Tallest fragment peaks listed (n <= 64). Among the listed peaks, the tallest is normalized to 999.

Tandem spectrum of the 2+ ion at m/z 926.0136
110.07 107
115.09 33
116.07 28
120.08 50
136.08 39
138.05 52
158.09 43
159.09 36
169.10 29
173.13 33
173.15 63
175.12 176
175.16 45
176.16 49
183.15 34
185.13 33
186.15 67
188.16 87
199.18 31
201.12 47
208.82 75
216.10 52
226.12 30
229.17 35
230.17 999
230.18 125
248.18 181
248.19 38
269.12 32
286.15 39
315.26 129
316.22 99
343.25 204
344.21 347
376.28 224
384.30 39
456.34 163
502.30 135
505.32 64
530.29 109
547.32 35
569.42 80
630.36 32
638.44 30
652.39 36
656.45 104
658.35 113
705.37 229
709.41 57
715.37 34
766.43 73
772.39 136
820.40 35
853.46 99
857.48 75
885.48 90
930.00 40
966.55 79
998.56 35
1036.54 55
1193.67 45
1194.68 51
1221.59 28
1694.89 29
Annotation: y(1) +K[+229.1629] at 376.28, y(2) +E at 505.32, y(3) +F at 652.39, y(4) +G at 709.41, y(5) +G at 766.43, y(6) +S at 853.46, y(7) +L at 966.55, y(10) +GGI at 1193.67, b(1) +[+229.1629]-N at 344.21, b(2) +W at 530.29, b(3) +Q at 658.35, b(4) +G at 715.37, b(5) +G at 772.39, b(6) +I at 885.48, b(7) +L at 998.56, a(1) at 316.22, a(2) at 502.30, a(3) at 630.36, a(6) at 857.48, imm. F at 120.08, imm. W at 159.09, intact tag at 230.17, y(10) iso1 at 1194.68
Peptide matches:
1) [+229.1629]-NWQGGILSGGFEK[+229.1629] | 99%
Mods: a TMT 6/10/11-plex tag on the N-terminus and a TMT 6/10/11-plex tag on K13
Chemical formula: C79[13C]8H133N19[15N]2O23
Share of listed intensity explained: 52%
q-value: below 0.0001
Source protein: Pyruvate dehydrogenase phosphatase regulatory subunit, mitochondrial (PDPR, Q8NCN5)
Protein positions: 295-307
Protein's organism: Homo sapiens
Residues whose order the peaks leave open: none
Likely also present: [+229.1629]-LLISLSQGNRDESTNVDMSLAQR, charge 3, m/z 926.16; its peaks: y(1) at 175.12, b(2) at 456.34, b(3) at 569.42, b(4) at 656.45, y(6) at 705.37, y(7) at 820.40, y(11) at 1221.59

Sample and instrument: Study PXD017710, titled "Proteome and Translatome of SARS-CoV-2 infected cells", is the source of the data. Taxonomy: Homo sapiens. Sample conditions: run type: fraction series; material: cells; fraction: 6. Proteins were digested with trypsin. The mass spectrometer used was Q Exactive HF, with HCD as the fragmentation method.